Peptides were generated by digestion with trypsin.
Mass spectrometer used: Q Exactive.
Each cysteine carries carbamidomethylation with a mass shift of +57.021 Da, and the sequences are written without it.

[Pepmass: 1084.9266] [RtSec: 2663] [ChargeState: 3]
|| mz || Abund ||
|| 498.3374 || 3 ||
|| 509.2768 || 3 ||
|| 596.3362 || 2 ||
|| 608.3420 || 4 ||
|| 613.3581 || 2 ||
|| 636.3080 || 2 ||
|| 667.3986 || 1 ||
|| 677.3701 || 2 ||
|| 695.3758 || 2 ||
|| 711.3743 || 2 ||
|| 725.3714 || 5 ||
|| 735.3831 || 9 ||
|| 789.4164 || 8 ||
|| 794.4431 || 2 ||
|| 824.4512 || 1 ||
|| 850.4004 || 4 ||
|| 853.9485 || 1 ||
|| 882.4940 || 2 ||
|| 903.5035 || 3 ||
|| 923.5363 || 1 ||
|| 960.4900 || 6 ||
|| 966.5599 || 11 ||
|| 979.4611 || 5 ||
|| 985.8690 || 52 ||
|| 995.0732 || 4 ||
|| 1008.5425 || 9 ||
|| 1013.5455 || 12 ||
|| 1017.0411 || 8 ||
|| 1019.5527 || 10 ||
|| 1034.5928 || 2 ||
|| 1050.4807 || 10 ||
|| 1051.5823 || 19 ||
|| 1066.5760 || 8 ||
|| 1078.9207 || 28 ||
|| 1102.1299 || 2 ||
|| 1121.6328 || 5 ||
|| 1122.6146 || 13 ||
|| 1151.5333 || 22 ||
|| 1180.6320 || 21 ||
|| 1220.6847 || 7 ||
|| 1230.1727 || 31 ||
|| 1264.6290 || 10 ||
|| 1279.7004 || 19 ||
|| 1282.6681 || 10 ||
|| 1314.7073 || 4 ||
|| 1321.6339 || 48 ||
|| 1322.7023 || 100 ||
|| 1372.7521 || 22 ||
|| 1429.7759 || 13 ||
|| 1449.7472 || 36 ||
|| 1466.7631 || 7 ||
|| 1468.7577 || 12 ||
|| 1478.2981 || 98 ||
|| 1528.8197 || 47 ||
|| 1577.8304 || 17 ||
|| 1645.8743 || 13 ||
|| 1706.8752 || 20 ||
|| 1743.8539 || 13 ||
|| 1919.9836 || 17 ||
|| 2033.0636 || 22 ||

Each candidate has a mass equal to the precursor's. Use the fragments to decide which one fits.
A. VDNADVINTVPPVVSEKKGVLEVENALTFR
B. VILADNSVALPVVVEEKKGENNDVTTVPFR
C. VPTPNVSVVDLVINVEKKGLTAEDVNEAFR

C
b and y ions that find a matching peak: 0 for A, 0 for B and 36 for C.

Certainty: firm, 99%
Peak identities: y5 at 636.3080, y6 at 735.3831, y7 at 850.4004, y8 at 979.4611, y9 at 1050.4807, y10 at 1151.5333, y11 at 1264.6290, y12 at 1321.6339, y13 at 1449.7472, y13++ at 725.3714, y14 at 1577.8304, y14++ at 789.4164, y15 at 1706.8752, y15++ at 853.9485, y17 at 1919.9836, y17++ at 960.4900, y18 at 2033.0636, y18++ at 1017.0411, y19++ at 1066.5760, y21++ at 1180.6320, y22++ at 1230.1727, y23++ at 1279.7004, y25++ at 1372.7521, y26++ at 1429.7759, y27++ at 1478.2981, y27+++ at 985.8690, y28++ at 1528.8197, y28+++ at 1019.5527, b5 at 509.2768, b6 at 608.3420, b7 at 695.3758, b8 at 794.4431, b10 at 1008.5425, b11 at 1121.6328, b12 at 1220.6847, b18++ at 966.5599, b19++ at 995.0732, b21++ at 1102.1299, y24-NH3++ at 1314.7073, b7-H2O at 677.3701, precursor-H2O+++ at 1078.9207